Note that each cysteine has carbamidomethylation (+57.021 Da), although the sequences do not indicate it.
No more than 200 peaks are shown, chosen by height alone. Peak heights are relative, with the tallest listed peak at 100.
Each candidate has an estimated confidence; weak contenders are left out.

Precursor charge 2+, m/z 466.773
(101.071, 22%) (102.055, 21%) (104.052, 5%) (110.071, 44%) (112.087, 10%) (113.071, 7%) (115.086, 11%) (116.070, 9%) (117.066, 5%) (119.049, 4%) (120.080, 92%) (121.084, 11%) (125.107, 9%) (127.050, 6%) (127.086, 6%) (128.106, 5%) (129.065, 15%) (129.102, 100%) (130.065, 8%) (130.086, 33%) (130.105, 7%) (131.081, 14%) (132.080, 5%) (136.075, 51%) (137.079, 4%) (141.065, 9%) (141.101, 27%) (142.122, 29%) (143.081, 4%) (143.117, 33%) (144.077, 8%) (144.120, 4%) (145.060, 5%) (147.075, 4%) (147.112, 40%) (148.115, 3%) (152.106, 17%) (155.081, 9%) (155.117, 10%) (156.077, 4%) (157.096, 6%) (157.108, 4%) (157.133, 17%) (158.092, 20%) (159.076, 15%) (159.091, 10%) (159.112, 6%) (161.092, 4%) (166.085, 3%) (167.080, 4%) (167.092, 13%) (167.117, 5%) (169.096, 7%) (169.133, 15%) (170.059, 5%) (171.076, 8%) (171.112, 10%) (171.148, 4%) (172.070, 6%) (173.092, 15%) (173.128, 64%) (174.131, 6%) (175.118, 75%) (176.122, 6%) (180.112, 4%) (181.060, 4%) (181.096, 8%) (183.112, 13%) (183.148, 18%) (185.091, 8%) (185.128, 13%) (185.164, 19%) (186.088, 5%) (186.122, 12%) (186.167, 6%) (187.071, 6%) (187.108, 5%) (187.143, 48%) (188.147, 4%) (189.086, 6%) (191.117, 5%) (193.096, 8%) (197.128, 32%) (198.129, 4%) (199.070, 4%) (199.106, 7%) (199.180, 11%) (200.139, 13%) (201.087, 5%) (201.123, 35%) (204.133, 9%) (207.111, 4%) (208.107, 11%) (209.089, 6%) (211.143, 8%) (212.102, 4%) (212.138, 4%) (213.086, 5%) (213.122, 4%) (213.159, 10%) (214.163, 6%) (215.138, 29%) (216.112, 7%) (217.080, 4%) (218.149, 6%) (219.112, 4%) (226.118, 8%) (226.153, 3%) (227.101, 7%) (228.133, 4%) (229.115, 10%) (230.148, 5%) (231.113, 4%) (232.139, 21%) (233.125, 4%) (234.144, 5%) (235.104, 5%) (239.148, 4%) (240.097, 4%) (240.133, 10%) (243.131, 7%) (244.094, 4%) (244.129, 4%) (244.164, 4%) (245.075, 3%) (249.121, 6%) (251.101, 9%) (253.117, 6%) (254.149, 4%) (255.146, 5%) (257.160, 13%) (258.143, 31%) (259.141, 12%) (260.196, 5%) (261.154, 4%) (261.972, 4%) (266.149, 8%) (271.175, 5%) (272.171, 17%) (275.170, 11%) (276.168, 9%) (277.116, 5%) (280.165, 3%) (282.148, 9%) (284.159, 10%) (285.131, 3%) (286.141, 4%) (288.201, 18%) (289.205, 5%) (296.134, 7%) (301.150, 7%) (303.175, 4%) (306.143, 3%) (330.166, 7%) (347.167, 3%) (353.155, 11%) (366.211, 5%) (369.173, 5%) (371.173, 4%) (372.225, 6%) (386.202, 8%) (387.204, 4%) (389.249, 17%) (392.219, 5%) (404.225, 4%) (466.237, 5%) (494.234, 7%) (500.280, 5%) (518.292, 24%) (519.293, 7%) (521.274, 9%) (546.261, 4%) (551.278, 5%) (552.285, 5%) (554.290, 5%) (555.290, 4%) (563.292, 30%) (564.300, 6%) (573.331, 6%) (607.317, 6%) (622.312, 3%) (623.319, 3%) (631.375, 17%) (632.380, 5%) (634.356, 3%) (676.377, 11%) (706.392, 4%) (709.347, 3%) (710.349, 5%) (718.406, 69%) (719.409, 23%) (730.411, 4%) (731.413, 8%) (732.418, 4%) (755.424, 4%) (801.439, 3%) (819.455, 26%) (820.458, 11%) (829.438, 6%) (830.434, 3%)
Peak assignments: 175.118 is y1 +R; 276.168 is y2 +T; 389.249 is y3 +L; 518.292 is y4 +E; 631.375 is y5 +L; 718.406 is y6 +S; 819.455 is y7 +T; 215.138 is b2 +LT; 157.108 is y1-H2O; 158.092 is y1-NH3; 259.141 is y2-NH3; 372.225 is y3-NH3; 500.280 is y4-H2O; 801.439 is y7-H2O; 197.128 is b2-H2O; 284.159 is b3-H2O; 187.143 is a2; 330.166 is int SLE; 102.055 is imm. E; 112.087 is imm. R-NH3; 176.122 is y1 iso1; 188.147 is a2 iso1; 198.129 is b2-H2O iso1; 519.293 is y4 iso1; 632.380 is y5 iso1; 719.409 is y6 iso1; 820.458 is y7 iso1
Matches:
#1 LTSLELTR: high, 99%
PTMs: none
Formula: C40H73N11O14
Matched intensity: 23%
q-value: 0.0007
Observed mass: 931.531 Da
Stretches of unproven order: none

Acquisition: Protease used: trypsin. MS/MS on Q Exactive HF, fragmentation by HCD.